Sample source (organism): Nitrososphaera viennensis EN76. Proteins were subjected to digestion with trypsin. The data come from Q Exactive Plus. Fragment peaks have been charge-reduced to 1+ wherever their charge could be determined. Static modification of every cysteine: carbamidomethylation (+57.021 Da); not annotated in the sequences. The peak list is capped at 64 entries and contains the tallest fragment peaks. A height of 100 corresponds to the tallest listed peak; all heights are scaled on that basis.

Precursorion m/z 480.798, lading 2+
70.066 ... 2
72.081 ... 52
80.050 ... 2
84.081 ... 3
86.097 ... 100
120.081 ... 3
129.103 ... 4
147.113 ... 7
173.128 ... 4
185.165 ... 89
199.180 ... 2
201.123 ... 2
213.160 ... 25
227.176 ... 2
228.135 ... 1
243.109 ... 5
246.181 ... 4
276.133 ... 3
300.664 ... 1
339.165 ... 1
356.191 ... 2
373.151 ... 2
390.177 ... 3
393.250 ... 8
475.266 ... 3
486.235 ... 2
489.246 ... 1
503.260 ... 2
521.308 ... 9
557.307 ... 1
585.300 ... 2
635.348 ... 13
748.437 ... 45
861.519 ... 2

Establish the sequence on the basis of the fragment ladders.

The neutral mass is 959.581 Da for the 2+ precursor at m/z 480.798.

y ions in order from the C-terminus, measured from water plus a proton (19.018):
y1 147.113: +128.095 = K
y2 246.181: +99.068 = V
y3 393.250: +147.069 = F
y? 521.308: +128.058 = a gap that may be Q, or A + G (this step gives no order)
y? 635.348: +114.040 = N
y? 748.437: +113.089 = L/I
y? 861.519: +113.082 = L/I
Last y ion to whole peptide (MH+): 99.07 = V

Together the steps give VLLN<128.058>FVK, with each open stretch written as its mass. L is written for L/I.

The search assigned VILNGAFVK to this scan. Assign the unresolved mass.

GA accounts for the 128.058 gap (calc. 128.059).
Peptide mass: 959.580 Da (calculated).

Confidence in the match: 99%
Peak assignments: 147.113 y1, 246.181 y2, 393.250 y3, 521.308 y5, 635.348 y6, 748.437 y7, 861.519 y8, 213.160 b2, 129.103 y1-H2O, 185.165 a2, 199.180 internal-IL-CO, 227.176 internal-IL, 228.135 internal-LN, 243.109 internal-NGA, 276.133 internal-GAF, 356.191 internal-LNGA, 390.177 internal-NGAF, 72.081 V immonium, 84.081 K-NH3 immonium, 86.097 L/I immonium, 120.081 F immonium